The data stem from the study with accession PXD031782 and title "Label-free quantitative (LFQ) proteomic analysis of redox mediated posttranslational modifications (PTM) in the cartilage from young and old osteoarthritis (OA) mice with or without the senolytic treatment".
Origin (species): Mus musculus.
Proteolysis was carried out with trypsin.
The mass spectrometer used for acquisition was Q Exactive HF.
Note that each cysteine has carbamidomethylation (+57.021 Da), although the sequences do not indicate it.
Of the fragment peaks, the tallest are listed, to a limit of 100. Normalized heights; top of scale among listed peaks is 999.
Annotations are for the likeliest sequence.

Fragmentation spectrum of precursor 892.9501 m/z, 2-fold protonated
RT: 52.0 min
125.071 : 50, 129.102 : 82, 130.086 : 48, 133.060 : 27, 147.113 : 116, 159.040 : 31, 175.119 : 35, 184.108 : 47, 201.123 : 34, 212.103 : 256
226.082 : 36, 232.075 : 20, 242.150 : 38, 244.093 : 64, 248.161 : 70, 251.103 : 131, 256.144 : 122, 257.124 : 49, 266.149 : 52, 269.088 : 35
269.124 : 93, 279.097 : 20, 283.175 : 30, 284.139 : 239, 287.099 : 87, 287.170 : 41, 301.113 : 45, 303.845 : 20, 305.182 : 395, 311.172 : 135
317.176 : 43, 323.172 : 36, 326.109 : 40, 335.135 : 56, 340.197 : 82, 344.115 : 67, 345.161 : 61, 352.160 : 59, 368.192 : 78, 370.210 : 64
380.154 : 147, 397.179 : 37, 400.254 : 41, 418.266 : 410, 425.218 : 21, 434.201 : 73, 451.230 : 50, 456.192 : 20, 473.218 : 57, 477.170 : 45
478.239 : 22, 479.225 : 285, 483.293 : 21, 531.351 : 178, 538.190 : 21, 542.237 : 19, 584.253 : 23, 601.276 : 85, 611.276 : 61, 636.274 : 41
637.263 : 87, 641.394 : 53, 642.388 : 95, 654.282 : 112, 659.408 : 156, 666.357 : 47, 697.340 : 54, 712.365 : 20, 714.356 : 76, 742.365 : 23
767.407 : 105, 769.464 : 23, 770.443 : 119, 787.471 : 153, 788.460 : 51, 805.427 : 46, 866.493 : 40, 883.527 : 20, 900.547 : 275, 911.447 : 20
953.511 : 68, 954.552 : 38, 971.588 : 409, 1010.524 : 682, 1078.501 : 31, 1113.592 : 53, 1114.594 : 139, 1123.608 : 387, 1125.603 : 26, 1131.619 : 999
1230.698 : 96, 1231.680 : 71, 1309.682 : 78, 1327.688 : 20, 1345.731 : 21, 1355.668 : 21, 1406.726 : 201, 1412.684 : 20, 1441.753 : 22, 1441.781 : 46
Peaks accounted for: 147.113 is y1 +K, 248.161 is y2 +T, 305.182 is y3 +G, 418.266 is y4 +L, 531.351 is y5 +I, 659.408 is y6 +Q, 787.471 is y7 +Q, 900.547 is y8 +L, 971.588 is y9 +A, 1131.619 is y10 +C, 1230.698 is y11 +V, 1441.781 is y13 +PN, 159.040 is b1 +[+43.0058]-D, 287.099 is b2 +Q, 654.282 is b6, 129.102 is y1-H2O, 130.086 is y1-NH3, 287.170 is y3-H2O, 400.254 is y4-H2O, 641.394 is y6-H2O, 642.388 is y6-NH3, 769.464 is y7-H2O, 770.443 is y7-NH3, 883.527 is y8-NH3, 1114.594 is y10-NH3, 805.427 is y15-NH3++, 269.088 is b2-H2O, 326.109 is b3-H2O, 538.190 is b5-NH3, 636.274 is b6-H2O, 637.263 is b6-NH3, 184.108 is int. PN-CO, 212.103 is int. PN, 232.075 is int. CA, 242.150 is int. LQ, 257.124 is int. QQ, 269.124 is int. GPN, 311.172 is int. PNV, 345.161 is int. CAL, 368.192 is int. GPNV, 370.210 is int. LQQ, 473.218 is int. CALQ, 483.293 is int. LQQI, 542.237 is int. PNVCA
Ranking:
  [+43.0058]-DQGPNVCALQQILGTK (80%)
Measured neutral mass: 1783.886 Da